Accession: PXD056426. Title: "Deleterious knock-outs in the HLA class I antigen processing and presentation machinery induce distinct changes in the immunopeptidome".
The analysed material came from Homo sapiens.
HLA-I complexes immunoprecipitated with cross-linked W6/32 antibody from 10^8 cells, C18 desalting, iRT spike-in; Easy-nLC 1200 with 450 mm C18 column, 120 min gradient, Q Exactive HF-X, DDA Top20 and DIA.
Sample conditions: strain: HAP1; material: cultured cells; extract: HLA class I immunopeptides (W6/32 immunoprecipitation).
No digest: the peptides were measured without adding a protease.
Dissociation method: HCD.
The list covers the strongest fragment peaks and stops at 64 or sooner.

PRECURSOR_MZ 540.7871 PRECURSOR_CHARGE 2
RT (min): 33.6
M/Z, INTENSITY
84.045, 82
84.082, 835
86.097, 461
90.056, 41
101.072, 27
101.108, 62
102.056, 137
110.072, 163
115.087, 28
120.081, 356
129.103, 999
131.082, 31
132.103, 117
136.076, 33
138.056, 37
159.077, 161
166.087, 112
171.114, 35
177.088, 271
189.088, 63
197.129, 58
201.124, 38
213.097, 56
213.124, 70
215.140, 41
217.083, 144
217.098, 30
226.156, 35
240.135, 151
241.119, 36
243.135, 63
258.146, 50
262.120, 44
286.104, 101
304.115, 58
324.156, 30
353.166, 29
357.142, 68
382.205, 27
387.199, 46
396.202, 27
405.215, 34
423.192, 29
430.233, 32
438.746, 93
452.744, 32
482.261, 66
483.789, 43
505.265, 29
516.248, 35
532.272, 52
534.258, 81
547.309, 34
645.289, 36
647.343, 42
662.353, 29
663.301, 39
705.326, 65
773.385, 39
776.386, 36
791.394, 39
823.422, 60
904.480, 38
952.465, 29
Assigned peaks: {"90.056": "y1 +A", "177.088": "y2 +S", "547.309": "y5 +KEI", "823.422": "y7 +FE", "952.465": "y8 +E", "258.146": "b2 +KE", "405.215": "b3 +F", "534.258": "b4 +E", "662.353": "b5 +K", "791.394": "b6 +E", "396.202": "b6++", "904.480": "b7 +I", "452.744": "b7++", "159.077": "y2-H2O", "240.135": "b2-H2O", "241.119": "b2-NH3", "516.248": "b4-H2O", "773.385": "b6-H2O", "101.108": "a1", "532.272": "precursor-NH3++", "84.045": "Imm-E-H2O", "84.082": "Imm-K-NH3", "86.097": "Imm-L/I", "102.056": "Imm-E", "120.081": "Imm-F"}
Top candidate: KEFEKEISA
Conf.: confident
Other candidates: none close
PTMs: none
Error: +9.0 ppm
Backbone bonds with an ion: 8 of 8
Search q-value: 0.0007
From protein: Centromere-associated protein E (CENPE, Q02224)
Species: Homo sapiens
Measured neutral mass: 1079.560 Da
Order not fixed by the main ion series: none